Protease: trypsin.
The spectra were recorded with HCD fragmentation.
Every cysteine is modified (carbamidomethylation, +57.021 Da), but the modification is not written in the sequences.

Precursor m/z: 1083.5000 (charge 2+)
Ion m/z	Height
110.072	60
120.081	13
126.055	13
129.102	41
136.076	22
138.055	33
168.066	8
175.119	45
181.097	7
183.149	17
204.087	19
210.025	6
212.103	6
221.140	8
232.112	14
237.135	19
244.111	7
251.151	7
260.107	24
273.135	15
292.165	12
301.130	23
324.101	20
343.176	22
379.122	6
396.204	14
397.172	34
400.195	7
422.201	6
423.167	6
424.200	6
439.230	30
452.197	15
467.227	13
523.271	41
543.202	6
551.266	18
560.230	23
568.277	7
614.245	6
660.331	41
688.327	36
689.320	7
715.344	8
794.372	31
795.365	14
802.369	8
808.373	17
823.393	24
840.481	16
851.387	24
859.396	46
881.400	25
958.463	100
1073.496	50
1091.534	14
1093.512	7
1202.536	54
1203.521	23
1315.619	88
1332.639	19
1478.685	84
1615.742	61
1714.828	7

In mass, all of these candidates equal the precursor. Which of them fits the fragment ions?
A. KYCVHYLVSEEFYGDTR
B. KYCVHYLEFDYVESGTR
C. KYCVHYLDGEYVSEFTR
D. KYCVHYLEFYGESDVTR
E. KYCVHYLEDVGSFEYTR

Choice E (KYCVHYLEDVGSFEYTR).

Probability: 0.99
Peaks accounted for: [(110.072, "Imm-H"), (120.081, "Imm-F"), (136.076, "Imm-Y"), (175.119, "y1"), (232.112, "int CV-28"), (237.135, "int VH"), (260.107, "int CV"), (273.135, "int HY-28"), (292.165, "b2"), (301.130, "int HY"), (324.101, "int YC"), (422.201, "y3-17"), (423.167, "int YCV"), (424.200, "a3"), (439.230, "y3"), (452.197, "b3"), (523.271, "a4"), (551.266, "b4"), (560.230, "int YCVH"), (568.277, "y4"), (660.331, "a5"), (688.327, "b5"), (715.344, "y5"), (802.369, "y6"), (808.373, "y13^2"), (823.393, "a6"), (851.387, "b6"), (859.396, "y7"), (958.463, "y8"), (1073.496, "y9"), (1093.512, "b8"), (1202.536, "y10"), (1315.619, "y11"), (1478.685, "y12"), (1615.742, "y13"), (1714.828, "y14")]